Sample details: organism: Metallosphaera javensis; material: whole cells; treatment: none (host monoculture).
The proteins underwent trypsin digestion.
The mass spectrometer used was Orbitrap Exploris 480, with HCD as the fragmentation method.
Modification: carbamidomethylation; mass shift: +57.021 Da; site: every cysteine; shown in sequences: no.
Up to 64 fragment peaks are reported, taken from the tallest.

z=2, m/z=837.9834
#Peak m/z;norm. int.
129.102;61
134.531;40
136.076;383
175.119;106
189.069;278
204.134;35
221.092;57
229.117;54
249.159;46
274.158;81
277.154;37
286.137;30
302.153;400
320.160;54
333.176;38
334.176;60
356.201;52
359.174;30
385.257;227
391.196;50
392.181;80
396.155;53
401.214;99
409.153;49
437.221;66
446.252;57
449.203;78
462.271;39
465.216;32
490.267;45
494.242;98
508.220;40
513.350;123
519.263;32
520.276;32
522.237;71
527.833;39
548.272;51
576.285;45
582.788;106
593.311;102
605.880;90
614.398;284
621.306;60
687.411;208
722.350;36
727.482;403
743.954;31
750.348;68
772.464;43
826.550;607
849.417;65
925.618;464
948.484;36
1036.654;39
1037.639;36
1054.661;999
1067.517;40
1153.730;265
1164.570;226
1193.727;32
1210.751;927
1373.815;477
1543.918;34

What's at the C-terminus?
That is arginine (R).

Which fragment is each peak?
175.119	y1 +R
385.257	y3 +PL
513.350	y4 +K
614.398	y5 +T
727.482	y6 +I
826.550	y7 +V
925.618	y8 +V
1054.661	y9 +E
527.833	y9++
1153.730	y10 +V
1210.751	y11 +G
605.880	y11++
1373.815	y12 +Y
687.411	y12++
743.954	y13++ +I
1543.918	y14 +G
772.464	y14++
189.069	b2 +MG
302.153	b3 +I
465.216	b4 +Y
522.237	b5 +G
621.306	b6 +V
750.348	b7 +E
849.417	b8 +V
948.484	b9 +V
1036.654	y9-H2O
1037.639	y9-NH3
1193.727	y11-NH3
274.158	a3
437.221	a4
494.242	a5
593.311	a6
722.350	a7
221.092	int YG
229.117	int VE
249.159	int IY-CO
277.154	int IY
286.137	int GVE
320.160	int YGV
334.176	int GIY
391.196	int GIYG
449.203	int YGVE
136.076	imm. Y

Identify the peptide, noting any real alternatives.
  MGIYGVEVVITKPLR - 99%

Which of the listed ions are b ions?
b2, b3, b4, b5, b6, b7, b8 and b9.

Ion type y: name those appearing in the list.
y1, y3, y4, y5, y6, y7, y8, y9, y10, y11, y12, y13 and y14.

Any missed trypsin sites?
None present.

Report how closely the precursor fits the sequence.
The expected m/z is 837.9842, making the error -1.0 ppm.